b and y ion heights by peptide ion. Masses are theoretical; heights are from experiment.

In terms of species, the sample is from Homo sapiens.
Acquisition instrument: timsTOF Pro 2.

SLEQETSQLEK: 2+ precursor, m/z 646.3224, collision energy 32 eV
604.330 : 100.0 = y5
834.420 : 66.7 = y7
1145.532 : 59.5 = b10
962.479 : 56.7 = y8
1091.521 : 56.7 = y9
458.225 : 52.2 = b4
330.166 : 49.6 = b3
517.298 : 49.6 = y4
775.347 : 47.8 = b7
903.405 : 47.8 = b8
389.239 : 37.8 = y3
688.315 : 27.9 = b6
587.267 : 24.3 = b5
705.378 : 21.6 = y6

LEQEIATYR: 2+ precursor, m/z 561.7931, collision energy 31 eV
510.267 : 100.0 = y4
623.351 : 94.1 = y5
880.452 : 93.8 = y7
752.394 : 65.9 = y6
1009.495 : 33.8 = y8
439.230 : 33.6 = y3
371.193 : 30.8 = b3
338.182 : 21.1 = y2
500.235 : 15.9 = b4
243.134 : 8.4 = b2
948.467 : 7.7 = b8
684.356 : 4.5 = b6
613.319 : 4.4 = b5
785.404 : 2.9 = b7

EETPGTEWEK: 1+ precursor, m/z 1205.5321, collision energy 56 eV
360.140 : 100.0 = b3
457.193 : 85.3 = b4
591.277 : 83.2 = y4
744.305 : 81.1 = b7
615.262 : 60.0 = b6
846.399 : 57.9 = y7
930.384 : 44.2 = b8
1059.427 : 42.1 = b9
462.235 : 41.1 = y3
1076.490 : 25.3 = y9
947.447 : 23.2 = y8

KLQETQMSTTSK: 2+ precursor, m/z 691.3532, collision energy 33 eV
242.186 : 100.0 = b2
600.335 : 96.5 = b5
335.193 : 88.5 = y3
1012.462 : 86.2 = y9
782.371 : 60.9 = y7
946.466 : 60.9 = b8
1047.514 : 60.9 = b9
1140.520 : 54.0 = y10
883.419 : 50.6 = y8
859.434 : 39.1 = b7
728.394 : 29.9 = b6
1148.562 : 16.1 = b10
1253.604 : 13.8 = y11
654.313 : 11.5 = y6

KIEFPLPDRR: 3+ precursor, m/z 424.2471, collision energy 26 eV
571.819 : 100.0 = y9^2+
543.300 : 39.6 = y4
515.277 : 37.3 = y8^2+
450.756 : 32.6 = y7^2+
753.437 : 28.0 = y6
328.696 : 26.5 = y5^2+
900.505 : 26.5 = y7
331.220 : 23.1 = y2
615.350 : 20.1 = b5
371.229 : 15.7 = b3
377.222 : 14.6 = y6^2+
518.297 : 12.3 = b4
728.434 : 11.1 = b6
1029.548 : 10.5 = y8
940.514 : 6.9 = b8
656.384 : 6.2 = y5

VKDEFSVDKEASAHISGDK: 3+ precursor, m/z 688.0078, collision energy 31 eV
917.926 : 100.0 = y17^2+
406.193 : 27.5 = y4
885.442 : 26.8 = y9
860.413 : 25.4 = y16^2+
571.794 : 23.7 = y11^2+
228.171 : 21.8 = b2
519.277 : 21.5 = y5
629.307 : 20.1 = y12^2+
828.915 : 19.6 = b15^2+
589.290 : 17.2 = b10^2+
678.841 : 17.2 = y13^2+
624.809 : 16.5 = b11^2+
795.892 : 16.0 = y15^2+
958.455 : 16.0 = b18^2+
619.309 : 14.8 = b5
722.357 : 14.4 = y14^2+
443.225 : 13.9 = y9^2+
507.746 : 13.9 = y10^2+
772.373 : 13.9 = b14^2+
472.240 : 13.6 = b4
1014.485 : 13.6 = y10
703.844 : 13.4 = b13^2+
1257.607 : 13.2 = y12
981.974 : 11.7 = y18^2+
656.336 : 11.5 = y6
319.161 : 11.0 = y3
1048.531 : 11.0 = b9
706.341 : 10.3 = b6
872.431 : 9.8 = b16^2+
805.409 : 8.6 = b7
727.373 : 7.2 = y7
920.436 : 6.5 = b8
343.198 : 5.0 = b3
814.405 : 5.0 = y8
668.325 : 2.9 = b12^2+
1177.573 : 2.4 = b10
1335.643 : 2.4 = b12

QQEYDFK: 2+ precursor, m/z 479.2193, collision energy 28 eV
294.181 : 100.0 = y2
572.271 : 65.6 = y4
701.314 : 61.1 = y5
409.208 : 50.6 = y3
549.230 : 28.7 = b4
829.373 : 22.3 = y6
811.326 : 18.5 = b6
664.257 : 14.6 = b5
257.124 : 12.7 = b2